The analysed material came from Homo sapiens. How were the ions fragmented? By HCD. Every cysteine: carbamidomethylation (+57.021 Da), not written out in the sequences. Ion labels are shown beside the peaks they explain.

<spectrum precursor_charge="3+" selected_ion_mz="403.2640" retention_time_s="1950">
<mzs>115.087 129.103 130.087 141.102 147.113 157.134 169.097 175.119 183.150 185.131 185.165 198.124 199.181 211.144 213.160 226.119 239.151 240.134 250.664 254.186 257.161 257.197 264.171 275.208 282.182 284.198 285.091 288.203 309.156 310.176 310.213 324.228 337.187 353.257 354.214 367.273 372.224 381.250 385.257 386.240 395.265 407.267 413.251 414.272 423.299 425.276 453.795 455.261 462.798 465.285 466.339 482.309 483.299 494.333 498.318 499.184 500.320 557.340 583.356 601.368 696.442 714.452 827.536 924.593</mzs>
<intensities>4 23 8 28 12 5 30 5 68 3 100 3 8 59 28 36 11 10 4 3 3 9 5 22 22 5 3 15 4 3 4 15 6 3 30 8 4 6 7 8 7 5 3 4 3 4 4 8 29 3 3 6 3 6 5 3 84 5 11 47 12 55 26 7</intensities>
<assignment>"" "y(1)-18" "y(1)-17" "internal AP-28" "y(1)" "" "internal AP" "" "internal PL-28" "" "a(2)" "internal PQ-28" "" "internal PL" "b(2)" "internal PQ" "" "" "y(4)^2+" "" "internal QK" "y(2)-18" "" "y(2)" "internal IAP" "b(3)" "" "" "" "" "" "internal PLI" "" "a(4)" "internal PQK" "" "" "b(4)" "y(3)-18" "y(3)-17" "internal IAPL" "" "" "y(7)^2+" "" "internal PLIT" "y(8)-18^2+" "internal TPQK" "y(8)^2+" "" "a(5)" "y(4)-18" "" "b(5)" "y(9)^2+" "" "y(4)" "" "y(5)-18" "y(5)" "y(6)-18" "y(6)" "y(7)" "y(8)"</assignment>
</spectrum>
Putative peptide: VIAPLITPQKK
Assignment confidence: almost certain, 99%
Lower-ranked matches: none in contention
Modified residues: none | Elemental formula: C57H102N14O14 | Monoisotopic mass: 1206.7700 Da | Explained intensity: 87% | Source protein: Deoxynucleoside triphosphate triphosphohydrolase SAMHD1 (SAMHD1, Q9Y3Z3) | Taxon: Homo sapiens | Neutral mass: 1206.770 Da | Stretches of unproven order: V1-I2, P8-Q9